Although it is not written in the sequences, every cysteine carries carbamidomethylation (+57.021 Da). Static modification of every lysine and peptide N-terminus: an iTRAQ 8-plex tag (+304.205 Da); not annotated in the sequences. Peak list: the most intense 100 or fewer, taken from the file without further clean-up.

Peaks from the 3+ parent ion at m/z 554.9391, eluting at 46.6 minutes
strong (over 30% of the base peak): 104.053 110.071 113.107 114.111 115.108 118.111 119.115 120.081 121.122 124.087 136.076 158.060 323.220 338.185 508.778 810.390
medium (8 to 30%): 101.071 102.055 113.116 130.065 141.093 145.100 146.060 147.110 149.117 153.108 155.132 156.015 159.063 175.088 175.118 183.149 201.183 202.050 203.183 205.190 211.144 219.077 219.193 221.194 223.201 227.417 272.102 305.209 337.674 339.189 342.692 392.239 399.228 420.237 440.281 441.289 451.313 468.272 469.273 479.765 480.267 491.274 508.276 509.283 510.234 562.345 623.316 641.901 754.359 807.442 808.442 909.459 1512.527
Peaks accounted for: y1 +R = 175.118 | y2 +Y = 338.185 | y4 +GD = 510.234 | y5 +L = 623.316 | y6 +M = 754.359 | b2 +GE = 491.274 | b5 +FGD = 810.390 | b6 +V = 909.459 | immonium E = 102.055 | immonium M = 104.053 | immonium Y = 136.076 | tag reporter = 113.107 | tag reporter = 113.116 | tag reporter = 114.111 | tag reporter = 115.108 | tag reporter = 118.111 | tag reporter = 119.115 | tag reporter = 121.122 | y2 isotope = 339.189
Leading candidate: GEFGDVMLGDYR, probability 99%
Share of listed intensity explained: 45%
Organism: Capra hircus
Measured neutral mass: 1661.795 Da
Order not fixed by the main ion series: G1-E2, F3-D5, G9-D10

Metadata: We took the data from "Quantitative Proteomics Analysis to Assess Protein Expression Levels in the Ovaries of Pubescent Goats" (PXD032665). This sample is of Capra hircus origin. Recorded for this sample: strain: Anhui white goat; material: ovary; itraq mix: prepubertal and pubertal ovaries. Protease for the digest: trypsin. The mass spectrometer was Q Exactive HF.